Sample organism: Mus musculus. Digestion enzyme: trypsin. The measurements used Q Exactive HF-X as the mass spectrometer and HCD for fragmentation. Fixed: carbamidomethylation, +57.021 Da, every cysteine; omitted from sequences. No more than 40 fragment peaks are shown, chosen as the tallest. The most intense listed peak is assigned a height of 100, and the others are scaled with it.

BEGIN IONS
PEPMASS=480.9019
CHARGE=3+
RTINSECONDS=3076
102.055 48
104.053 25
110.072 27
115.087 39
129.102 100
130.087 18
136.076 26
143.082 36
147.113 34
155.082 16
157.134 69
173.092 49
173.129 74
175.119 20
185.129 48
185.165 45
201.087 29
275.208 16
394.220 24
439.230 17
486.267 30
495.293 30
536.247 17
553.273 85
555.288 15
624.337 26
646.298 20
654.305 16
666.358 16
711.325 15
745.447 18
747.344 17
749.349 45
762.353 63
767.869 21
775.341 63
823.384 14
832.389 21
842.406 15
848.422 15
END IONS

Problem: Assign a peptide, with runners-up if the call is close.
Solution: SRLECEINTYR
Est. probability: 99%

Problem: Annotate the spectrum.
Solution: 553.273: y4; 775.341: b6; 102.055: imm. E; 486.267: b4; 136.076: imm. Y; 646.298: b5; 175.119: y1; 747.344: a6; 536.247: y4-NH3; 439.230: y3; 666.358: y5

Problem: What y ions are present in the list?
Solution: y1, y3, y4 and y5.

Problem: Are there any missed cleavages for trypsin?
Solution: 1, after R2.

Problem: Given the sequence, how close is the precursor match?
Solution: Theoretical m/z 480.9015; mass error +0.8 ppm.